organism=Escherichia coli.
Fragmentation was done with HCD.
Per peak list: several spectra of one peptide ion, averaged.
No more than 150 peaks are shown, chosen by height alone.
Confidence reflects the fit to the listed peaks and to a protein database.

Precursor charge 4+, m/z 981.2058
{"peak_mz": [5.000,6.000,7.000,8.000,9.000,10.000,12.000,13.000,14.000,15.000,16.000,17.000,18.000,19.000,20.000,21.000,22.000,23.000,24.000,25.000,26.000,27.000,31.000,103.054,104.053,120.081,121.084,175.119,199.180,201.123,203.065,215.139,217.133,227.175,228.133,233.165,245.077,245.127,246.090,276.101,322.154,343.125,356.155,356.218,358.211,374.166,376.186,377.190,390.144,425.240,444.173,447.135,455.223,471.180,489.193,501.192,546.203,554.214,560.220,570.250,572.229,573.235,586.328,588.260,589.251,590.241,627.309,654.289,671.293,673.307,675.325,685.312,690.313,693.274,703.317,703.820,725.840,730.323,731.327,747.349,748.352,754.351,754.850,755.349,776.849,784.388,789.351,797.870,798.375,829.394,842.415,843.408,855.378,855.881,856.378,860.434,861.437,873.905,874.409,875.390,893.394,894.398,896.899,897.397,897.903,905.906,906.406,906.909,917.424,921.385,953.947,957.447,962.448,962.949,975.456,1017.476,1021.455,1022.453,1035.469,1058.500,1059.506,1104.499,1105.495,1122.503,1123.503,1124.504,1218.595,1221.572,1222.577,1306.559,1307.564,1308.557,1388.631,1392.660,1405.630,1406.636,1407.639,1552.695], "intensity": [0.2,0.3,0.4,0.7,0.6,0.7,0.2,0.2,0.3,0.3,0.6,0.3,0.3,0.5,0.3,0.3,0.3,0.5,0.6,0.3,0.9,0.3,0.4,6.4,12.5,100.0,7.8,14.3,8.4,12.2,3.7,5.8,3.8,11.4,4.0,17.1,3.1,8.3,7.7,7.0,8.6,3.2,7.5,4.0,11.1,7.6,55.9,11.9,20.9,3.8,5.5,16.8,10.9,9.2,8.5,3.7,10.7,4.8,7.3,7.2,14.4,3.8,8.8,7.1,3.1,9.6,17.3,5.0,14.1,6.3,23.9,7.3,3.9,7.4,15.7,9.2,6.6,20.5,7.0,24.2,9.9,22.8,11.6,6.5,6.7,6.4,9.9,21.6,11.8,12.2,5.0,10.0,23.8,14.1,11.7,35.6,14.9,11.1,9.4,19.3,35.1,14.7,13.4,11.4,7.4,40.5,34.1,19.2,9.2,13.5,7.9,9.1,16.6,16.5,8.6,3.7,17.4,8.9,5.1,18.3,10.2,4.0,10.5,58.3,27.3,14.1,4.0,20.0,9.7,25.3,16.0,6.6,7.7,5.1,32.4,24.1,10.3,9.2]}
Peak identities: M immonium = 104.053, F immonium = 120.081, F immonium M+1 = 121.084, GAV internal = 228.133, b(3) = 276.101, PFL internal = 358.211, y(7)-NH3++ = 374.166, FID internal = 376.186, FID internal M+1 = 377.190, b(4) = 390.144, DSED internal = 447.135, PFLLD internal = 586.328, y(13)-H2O++ = 690.313, b(7)-NH3 = 730.323, b(7)-NH3 M+1 = 731.327, b(7) = 747.349, b(7) M+1 = 748.352, b(8)-H2O = 842.415, b(8)-NH3 = 843.408, b(8) = 860.434, b(8) M+1 = 861.437, b(9)-H2O = 957.447, b(9) = 975.456, b(12) = 1306.559, b(12) M+1 = 1307.564, b(12) M+2 = 1308.557, b(13) = 1405.630, b(13) M+1 = 1406.636, b(13) M+2 = 1407.639, b(14) = 1552.695
Assignment: SGMNPFLLDSEDVFIDLLTDSGTGAVTQSM(+15.99)QAAMMRG (unlikely, 30%) / SGMNPFLLDSEDVFIDLLTDSGTGAVTQSMQAAM(+15.99)MRG (unlikely, 20%) / SGMNPFLLDSEDVFIDLLTDSGTGAVTQSMQAAMM(+15.99)RG (unlikely, 10%)